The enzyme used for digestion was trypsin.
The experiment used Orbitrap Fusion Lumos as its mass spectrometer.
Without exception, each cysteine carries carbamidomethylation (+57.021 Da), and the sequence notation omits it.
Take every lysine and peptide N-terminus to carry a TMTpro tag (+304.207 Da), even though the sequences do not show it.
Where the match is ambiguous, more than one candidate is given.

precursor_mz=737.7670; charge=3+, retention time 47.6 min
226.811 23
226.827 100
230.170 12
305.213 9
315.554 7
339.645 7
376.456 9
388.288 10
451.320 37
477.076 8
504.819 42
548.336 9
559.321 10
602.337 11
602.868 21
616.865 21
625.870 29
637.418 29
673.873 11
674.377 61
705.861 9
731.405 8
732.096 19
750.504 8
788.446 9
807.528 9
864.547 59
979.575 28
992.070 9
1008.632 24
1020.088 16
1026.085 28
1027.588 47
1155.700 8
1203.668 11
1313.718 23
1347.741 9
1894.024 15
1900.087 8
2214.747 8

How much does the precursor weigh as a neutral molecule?
Subtract 1.00728 from the m/z and multiply the result by 3: 2210.279 Da.

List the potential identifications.
1. KVGDSHN[+0.9840]GGISVK | 99%

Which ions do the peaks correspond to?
{"674.377": "b7^2", "864.547": "y6", "504.819": "b4^2", "451.320": "y1", "637.418": "y3", "979.575": "y7", "1008.632": "b4", "616.865": "b6^2", "732.096": "precursor-NH3^3", "1203.668": "y9", "602.337": "y9^2", "807.528": "y5", "548.336": "b5^2", "1347.741": "b7", "305.213": "intact tag", "750.504": "y4", "731.405": "b9^2"}

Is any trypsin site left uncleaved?
The enzyme failed to cut after K1, giving a count of 1.

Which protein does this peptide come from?
YCE I like family protein (Bd2001, Q6MLK7), residues 39 to 51.

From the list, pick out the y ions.
y1, y3, y4, y5, y6, y7 and y9.